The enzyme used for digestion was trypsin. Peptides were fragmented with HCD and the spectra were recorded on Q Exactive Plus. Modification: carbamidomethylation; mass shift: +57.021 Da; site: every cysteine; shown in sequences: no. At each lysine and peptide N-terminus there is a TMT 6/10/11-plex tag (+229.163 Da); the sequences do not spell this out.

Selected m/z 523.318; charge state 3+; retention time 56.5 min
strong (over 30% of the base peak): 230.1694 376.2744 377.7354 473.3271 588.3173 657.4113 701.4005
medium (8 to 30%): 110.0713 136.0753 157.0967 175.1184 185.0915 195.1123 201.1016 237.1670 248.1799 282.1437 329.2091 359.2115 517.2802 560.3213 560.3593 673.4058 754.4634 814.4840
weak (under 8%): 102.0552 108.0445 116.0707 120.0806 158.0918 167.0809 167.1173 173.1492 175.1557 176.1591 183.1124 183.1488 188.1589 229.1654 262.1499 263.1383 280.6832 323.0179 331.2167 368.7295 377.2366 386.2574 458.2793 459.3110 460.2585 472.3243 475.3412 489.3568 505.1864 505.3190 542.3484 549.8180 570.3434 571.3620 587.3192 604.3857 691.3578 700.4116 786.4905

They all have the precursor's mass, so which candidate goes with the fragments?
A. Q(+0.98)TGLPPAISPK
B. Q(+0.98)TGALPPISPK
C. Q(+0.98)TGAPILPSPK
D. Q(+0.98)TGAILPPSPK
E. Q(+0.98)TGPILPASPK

D - Q(+0.98)TGAILPPSPK. For the b and y ions, the match counts are 8 for A, 10 for B, 11 for C, 15 for D and 8 for E.

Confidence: 0.99
Fragment matches: {"588.3173": "b4+", "473.3271": "y2+", "701.4005": "b5+", "377.7354": "y5++", "230.1694": "intact tag", "376.2744": "y1+", "657.4113": "y4+", "237.1670": "y2++", "560.3213": "a4+", "560.3593": "y3+", "185.0915": "int. PS", "814.4840": "b6+", "517.2802": "b3+", "157.0967": "int. PS-CO", "754.4634": "y5+", "329.2091": "y4++", "673.4058": "a5+", "359.2115": "b1+", "195.1123": "int. PP", "282.1437": "int. PPS", "542.3484": "y3-H2O+", "460.2585": "b2+", "331.2167": "a1+", "280.6832": "y3++", "167.0809": "int. PS-H2O", "167.1173": "int. PP-CO", "368.7295": "y5-H2O++", "786.4905": "a6+"}